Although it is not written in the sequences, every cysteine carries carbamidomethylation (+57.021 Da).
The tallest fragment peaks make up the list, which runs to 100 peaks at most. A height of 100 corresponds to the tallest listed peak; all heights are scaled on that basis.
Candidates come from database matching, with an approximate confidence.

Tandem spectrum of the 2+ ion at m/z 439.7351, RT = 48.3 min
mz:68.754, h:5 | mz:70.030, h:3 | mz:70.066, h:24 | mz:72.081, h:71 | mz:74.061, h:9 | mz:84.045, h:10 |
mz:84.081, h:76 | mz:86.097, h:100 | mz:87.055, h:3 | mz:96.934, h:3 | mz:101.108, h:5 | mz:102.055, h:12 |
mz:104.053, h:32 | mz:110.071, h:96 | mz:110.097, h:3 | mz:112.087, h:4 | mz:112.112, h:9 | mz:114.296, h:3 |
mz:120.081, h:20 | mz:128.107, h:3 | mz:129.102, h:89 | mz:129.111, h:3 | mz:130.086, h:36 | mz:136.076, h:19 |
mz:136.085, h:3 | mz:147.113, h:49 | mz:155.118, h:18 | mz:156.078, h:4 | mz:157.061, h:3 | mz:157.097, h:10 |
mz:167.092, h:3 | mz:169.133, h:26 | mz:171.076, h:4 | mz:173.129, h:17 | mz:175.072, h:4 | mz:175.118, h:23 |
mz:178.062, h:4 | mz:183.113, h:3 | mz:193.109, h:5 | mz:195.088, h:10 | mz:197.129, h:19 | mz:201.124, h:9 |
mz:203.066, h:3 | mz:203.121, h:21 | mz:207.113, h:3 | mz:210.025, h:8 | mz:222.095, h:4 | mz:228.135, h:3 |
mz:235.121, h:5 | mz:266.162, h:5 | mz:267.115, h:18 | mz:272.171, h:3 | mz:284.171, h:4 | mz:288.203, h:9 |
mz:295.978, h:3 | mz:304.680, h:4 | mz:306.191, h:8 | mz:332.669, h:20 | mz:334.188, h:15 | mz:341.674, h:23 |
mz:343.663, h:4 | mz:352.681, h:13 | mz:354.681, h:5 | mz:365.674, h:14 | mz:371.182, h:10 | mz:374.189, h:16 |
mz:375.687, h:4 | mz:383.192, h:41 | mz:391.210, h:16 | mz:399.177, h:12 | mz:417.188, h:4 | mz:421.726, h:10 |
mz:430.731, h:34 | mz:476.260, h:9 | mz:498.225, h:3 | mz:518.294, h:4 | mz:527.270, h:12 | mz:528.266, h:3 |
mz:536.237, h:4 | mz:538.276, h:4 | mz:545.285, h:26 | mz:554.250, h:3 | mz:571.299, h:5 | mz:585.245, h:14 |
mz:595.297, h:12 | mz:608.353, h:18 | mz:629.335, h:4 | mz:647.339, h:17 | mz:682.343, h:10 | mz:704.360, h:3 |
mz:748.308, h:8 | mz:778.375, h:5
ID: (+26)-LGHGFGHK
Reliability: likely, 70%
Could also be: none close
Matched peaks: 147.113: y1, 284.171: y2, 545.285: y5, 682.343: y6, 341.674: y6++, 197.129: b2, 334.188: b3, 391.210: b4, 538.276: b5, 595.297: b6, 129.102: y1-H2O, 130.086: y1-NH3, 266.162: y2-H2O, 112.112: a1, 169.133: a2, 306.191: a3, 430.731: p-H2O++, 399.177: int(GHGF), 84.081: K-NH3 immonium, 86.097: L/I immonium, 101.108: K immonium, 110.071: H immonium, 120.081: F immonium

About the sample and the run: organism=Drosophila melanogaster. Sample conditions: material: whole larvae lysate; extract: anti-Myc immunoprecipitation. The digest was prepared with trypsin. Which instrument? Q Exactive.